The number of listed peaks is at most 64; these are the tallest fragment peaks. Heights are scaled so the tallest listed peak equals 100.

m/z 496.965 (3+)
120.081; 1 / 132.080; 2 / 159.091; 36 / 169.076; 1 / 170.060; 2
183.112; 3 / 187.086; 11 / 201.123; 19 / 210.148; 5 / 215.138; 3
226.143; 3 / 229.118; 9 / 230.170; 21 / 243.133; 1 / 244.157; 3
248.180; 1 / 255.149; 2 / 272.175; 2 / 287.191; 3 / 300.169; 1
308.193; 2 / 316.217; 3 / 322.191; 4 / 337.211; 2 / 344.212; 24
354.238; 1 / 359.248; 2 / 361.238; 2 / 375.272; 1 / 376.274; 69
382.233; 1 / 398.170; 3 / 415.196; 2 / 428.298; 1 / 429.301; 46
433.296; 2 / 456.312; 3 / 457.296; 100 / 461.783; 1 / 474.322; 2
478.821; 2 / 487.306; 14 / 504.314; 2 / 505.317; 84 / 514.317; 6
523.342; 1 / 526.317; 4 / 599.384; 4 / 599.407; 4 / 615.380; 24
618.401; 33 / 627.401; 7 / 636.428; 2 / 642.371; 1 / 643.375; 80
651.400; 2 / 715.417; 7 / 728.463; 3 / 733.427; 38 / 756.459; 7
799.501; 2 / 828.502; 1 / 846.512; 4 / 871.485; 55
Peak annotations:
imm W: 159.091
internal LD-CO: 201.123
internal LE-CO: 215.138
internal LD: 229.118
whole tag: 230.170
internal LE: 243.133
y2-H2O²⁺: 244.157
internal IW-CO: 272.175
b1: 287.191
internal IW: 300.169
a2: 316.217
b2: 344.212
y1-NH3: 359.248
y1: 376.274
internal WLD: 415.196
a3: 429.301
b3: 457.296
y2-H2O: 487.306
y2: 505.317
a4: 615.380
y3: 618.401
b4: 643.375
y4-H2O: 715.417
a5: 728.463
y4: 733.427
b5: 756.459
y5-H2O: 828.502
y5: 846.512
b6: 871.485
Best hit: (+229.16)-GGIWLDLEK(+229.16) 0.99
Explained intensity: 88%
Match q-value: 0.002
Source protein: Probable cytochrome P450 28a5 (Cyp28a5, Q9V419)
Location: 496-504
Species: Drosophila melanogaster

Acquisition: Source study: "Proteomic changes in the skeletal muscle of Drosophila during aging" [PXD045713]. Sampled organism(s): Drosophila melanogaster. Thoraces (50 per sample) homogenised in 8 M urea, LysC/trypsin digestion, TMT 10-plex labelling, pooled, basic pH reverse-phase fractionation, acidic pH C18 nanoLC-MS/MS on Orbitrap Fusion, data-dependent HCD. Experimental condition: run type: fraction series; strain: w1118; material: thorax (skeletal muscle), male; mixed conditions: age 1 week and 8 weeks; fraction: 1. The proteins underwent trypsin digestion. The spectra come from Orbitrap Fusion, and fragmentation was by HCD.